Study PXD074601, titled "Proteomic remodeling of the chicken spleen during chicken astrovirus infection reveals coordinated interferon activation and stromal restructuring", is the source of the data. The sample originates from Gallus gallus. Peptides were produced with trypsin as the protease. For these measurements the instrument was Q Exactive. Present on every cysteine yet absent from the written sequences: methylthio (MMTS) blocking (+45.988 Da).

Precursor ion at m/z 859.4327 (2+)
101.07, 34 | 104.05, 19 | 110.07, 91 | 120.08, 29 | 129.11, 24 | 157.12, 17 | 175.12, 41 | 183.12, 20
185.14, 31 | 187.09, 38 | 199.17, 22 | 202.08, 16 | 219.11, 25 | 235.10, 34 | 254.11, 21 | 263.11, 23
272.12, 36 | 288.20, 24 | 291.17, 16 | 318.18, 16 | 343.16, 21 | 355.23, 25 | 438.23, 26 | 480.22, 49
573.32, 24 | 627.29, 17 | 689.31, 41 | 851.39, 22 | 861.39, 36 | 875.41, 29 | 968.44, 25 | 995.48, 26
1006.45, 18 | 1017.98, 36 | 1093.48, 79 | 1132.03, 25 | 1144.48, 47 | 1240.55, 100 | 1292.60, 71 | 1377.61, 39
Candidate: LLQAPFTDSGDGPMLR
Posterior probability: 90%
Chemical formula: C75H120N20O24S
Mass error: +0.2 ppm
Matched intensity: 20%
Source protein: Inositol 1,4,5-trisphosphate receptor (ITPR1, A0A8V0ZJT0)
Protein positions: 550-565
Organism: Gallus gallus
Measured neutral mass: 1716.851 Da
Assigned peaks: 175.12 = y1, 288.20 = y2, 573.32 = y5, 1292.60 = y12, 355.23 = b3, 101.07 = imm. Q, 104.05 = imm. M, 120.08 = imm. F